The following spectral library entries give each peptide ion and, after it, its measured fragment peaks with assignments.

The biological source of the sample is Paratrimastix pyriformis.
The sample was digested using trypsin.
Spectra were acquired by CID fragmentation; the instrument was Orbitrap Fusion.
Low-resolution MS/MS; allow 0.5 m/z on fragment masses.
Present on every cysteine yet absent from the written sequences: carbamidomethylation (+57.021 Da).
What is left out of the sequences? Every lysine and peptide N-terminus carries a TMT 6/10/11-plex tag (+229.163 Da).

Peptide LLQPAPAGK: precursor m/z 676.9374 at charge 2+
230.22 = 9.9
301.33 = 2.8 [y4^2+]
315.27 = 3.1 [a1]
343.26 = 15.3 [b1]
376.37 = 7.9 [y1]
433.32 = 5.6 [y2]
456.41 = 22.5 [b2]
473.29 = 3.3
504.33 = 3.7 [y3]
556.43 = 7.4 [a3]
561.31 = 3.0
583.65 = 4.4
584.41 = 76.0 [b3]
585.40 = 5.3 [b3 isotope]
601.32 = 27.7 [y4]
608.54 = 4.3
624.30 = 9.0
635.14 = 2.9
638.51 = 12.9
641.07 = 4.0
644.64 = 4.1
655.25 = 6.8
665.06 = 4.3
668.40 = 12.8
671.16 = 4.6
699.72 = 7.1
752.46 = 15.0 [b5]
768.66 = 3.1
769.55 = 100.0 [y6]
792.27 = 3.5
879.56 = 4.2 [y7-H2O]
880.45 = 14.3 [y7-NH3]
897.53 = 7.0 [y7]
957.26 = 7.2
1010.63 = 13.9 [y8]
1123.87 = 3.8
1195.86 = 4.2
1196.76 = 5.6
1197.83 = 8.5
1198.91 = 7.7
Est. probability: 99%

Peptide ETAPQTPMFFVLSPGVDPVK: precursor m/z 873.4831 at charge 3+
369.19 = 6.1
376.28 = 10.3 [y1]
470.85 = 36.1 [y7^2+]
514.44 = 13.4 [y8^2+]
531.24 = 15.2 [b3]
572.34 = 30.5 [y3]
573.46 = 6.8 [y3 isotope]
616.76 = 6.0 [b9^2+]
617.41 = 5.4
687.46 = 37.4 [y4]
688.60 = 7.6 [y4 isotope]
690.24 = 22.7 [b10^2+]
690.95 = 23.0
740.05 = 71.5 [b11^2+]
741.23 = 5.1
786.65 = 5.2 [y5]
796.31 = 31.1 [b12^2+]
796.96 = 53.9
797.87 = 5.3
822.21 = 5.0
831.50 = 9.9
839.70 = 40.9 [b13^2+]
840.47 = 100.0
843.43 = 10.4 [y6]
857.46 = 15.2 [b6]
858.35 = 4.5 [b6 isotope]
861.77 = 31.1
940.56 = 97.1 [y7]
941.59 = 46.9 [y7 isotope]
942.75 = 10.7
966.33 = 8.1 [b16^2+]
967.16 = 32.1
1027.70 = 31.2 [y8]
1028.65 = 12.1 [y8 isotope]
1122.62 = 6.9
1140.77 = 9.2 [y9]
1141.72 = 5.9 [y9 isotope]
1592.87 = 6.7
1679.06 = 8.7 [b13]
1680.05 = 13.7
Est. probability: 99%

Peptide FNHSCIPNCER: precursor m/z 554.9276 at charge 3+
248.17 = 4.4
300.77 = 5.4
314.78 = 10.7 [b3^2+]
335.38 = 3.9
338.27 = 11.4 [y5^2+]
344.29 = 4.8
349.59 = 8.3
358.24 = 15.3 [b4^2+]
383.90 = 7.1
392.81 = 14.0
415.36 = 4.1
424.36 = 7.3
429.36 = 27.0 [b5-H2O^2+]
435.28 = 4.3
437.72 = 3.2
438.34 = 38.2 [b5^2+]
449.33 = 26.9
471.78 = 5.5
480.89 = 28.7
485.95 = 11.5 [b6-H2O^2+]
491.27 = 8.7 [b2]
494.83 = 38.0 [b6^2+]
518.55 = 7.7
522.78 = 5.7
524.82 = 3.2
533.83 = 20.4
543.33 = 21.9 [b7^2+]
545.91 = 4.7
548.98 = 65.4 [precursor-H2O^3+]
578.18 = 3.3 [y4]
628.38 = 18.8 [b3]
675.29 = 100.0 [y5]
676.41 = 15.4 [y5 isotope]
744.81 = 4.3 [b10^2+]
754.10 = 3.2
788.31 = 12.1 [y6]
789.35 = 3.3 [y6 isotope]
948.46 = 13.3 [y7]
988.54 = 4.5 [b6]
1035.45 = 4.7 [y8]
Est. probability: 99%